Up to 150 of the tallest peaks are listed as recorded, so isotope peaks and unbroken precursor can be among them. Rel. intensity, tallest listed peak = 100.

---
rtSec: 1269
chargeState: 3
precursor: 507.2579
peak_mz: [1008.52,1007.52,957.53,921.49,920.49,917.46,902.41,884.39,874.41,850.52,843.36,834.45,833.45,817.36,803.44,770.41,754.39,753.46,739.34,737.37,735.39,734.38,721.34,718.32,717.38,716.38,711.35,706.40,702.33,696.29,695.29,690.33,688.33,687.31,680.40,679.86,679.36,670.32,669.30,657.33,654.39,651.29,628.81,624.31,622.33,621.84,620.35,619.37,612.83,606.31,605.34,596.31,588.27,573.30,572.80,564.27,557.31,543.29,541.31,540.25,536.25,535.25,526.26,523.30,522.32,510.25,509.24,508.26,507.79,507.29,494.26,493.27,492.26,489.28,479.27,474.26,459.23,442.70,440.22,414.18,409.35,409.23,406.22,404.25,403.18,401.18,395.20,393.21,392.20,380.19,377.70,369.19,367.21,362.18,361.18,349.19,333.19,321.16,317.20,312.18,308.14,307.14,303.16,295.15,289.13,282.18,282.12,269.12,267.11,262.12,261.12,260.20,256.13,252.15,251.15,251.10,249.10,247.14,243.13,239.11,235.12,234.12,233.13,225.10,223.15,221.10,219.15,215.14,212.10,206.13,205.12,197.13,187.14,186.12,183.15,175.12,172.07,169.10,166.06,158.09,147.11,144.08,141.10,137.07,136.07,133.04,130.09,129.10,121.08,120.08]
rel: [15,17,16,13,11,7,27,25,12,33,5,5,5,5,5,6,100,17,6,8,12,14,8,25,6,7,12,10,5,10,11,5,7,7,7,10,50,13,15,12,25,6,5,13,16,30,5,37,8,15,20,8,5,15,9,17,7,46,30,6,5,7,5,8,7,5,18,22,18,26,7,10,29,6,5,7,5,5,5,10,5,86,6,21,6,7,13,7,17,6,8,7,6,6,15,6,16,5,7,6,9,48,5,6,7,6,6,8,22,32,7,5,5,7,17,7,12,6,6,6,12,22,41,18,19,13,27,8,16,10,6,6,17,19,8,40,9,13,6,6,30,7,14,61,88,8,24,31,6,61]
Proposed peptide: VFEHSSVELK(+57.02)C(+57.02)K, 90%
Mods: carbamidomethylation on K10 and carbamidomethylation on C11
Molecular formula: C66H106N18O21S
Precursor error: +1.2 ppm
Protein: S-formylglutathione hydrolase (Esd, Q9R0P3)
Residues: 18-29
Organism: Mus musculus
Stretches of unproven order: V1-F2
Peak assignments:
120.08: imm F
121.08: imm F+i
129.10: y1-H2O
130.09: y1-NH3
133.04: imm C(cam)
147.11: y1
219.15: a2
247.14: b2
289.13: y2-H2O
307.14: y2
308.14: y2+i
492.26: y3
493.27: y3+i
572.80: y9^2
605.34: y4
669.30: b6-H2O
687.31: b6
702.33: y11-NH3^2
716.38: y5-H2O
717.38: y5-H2O+i
734.38: y5
735.39: y5+i
833.45: y6
920.49: y7
1007.52: y8
1008.52: y8+i

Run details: The sample was taken from Mus musculus. Sample details: material: liver; extract: carbamyl-lysine peptide immunoenrichment. Digest: trypsin. Instrument used: Orbitrap Fusion Lumos. Fragmentation used: HCD.